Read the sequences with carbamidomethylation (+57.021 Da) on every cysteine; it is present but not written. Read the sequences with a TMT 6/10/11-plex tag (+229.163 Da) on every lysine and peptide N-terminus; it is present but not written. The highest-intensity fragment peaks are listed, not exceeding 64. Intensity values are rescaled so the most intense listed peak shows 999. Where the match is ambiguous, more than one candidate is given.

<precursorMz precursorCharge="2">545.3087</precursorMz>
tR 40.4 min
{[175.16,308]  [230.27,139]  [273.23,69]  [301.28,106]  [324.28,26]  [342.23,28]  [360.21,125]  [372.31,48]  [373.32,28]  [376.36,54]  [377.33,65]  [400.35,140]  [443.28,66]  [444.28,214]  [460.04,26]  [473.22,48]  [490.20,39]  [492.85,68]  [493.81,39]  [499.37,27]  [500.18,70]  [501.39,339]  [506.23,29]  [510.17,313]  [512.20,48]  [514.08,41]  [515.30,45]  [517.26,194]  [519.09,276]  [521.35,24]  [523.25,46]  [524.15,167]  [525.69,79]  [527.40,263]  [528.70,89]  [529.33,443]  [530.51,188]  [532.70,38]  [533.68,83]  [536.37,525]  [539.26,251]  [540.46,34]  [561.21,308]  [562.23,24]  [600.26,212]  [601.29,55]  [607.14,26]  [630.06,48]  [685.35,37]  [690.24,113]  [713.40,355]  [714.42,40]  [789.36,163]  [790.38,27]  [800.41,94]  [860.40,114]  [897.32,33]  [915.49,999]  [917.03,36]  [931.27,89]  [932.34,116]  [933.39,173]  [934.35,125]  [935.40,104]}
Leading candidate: AVEAISDR (prob. 99%)
Molecular formula: C43[13C]4H81N12[15N]O16
Monoisotopic mass: 1088.6029 Da
Matched intensity: 56%
Backbone bonds with an ion: 7 of 7
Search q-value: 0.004
Source protein: Cathepsin B (Ctsb, P10605)
Taxon: Mus musculus
Specificity: one end was not made by the enzyme
Peaks accounted for:
- 175.16: y(1)
- 377.33: y(3)
- 490.20: y(4)
- 561.21: y(5)
- 690.24: y(6)
- 789.36: y(7)
- 301.28: b(1)
- 400.35: b(2)
- 529.33: b(3)
- 600.26: b(4)
- 713.40: b(5)
- 800.41: b(6)
- 915.49: b(7)
- 360.21: y(3)-NH3
- 473.22: y(4)-NH3
- 897.32: b(7)-H2O
- 372.31: a(2)
- 501.39: a(3)
- 536.37: p-H2O^2
- 530.51: b(3) iso1
- 562.23: y(5) iso1
- 601.29: b(4) iso1
- 714.42: b(5) iso1
- 790.38: y(7) iso1

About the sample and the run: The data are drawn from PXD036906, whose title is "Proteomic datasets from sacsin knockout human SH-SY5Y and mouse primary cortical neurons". The sample comes from Mus musculus. Proteins were digested with trypsin. Fragmentation by CID. Low-resolution MS/MS; allow 0.5 m/z on fragment masses.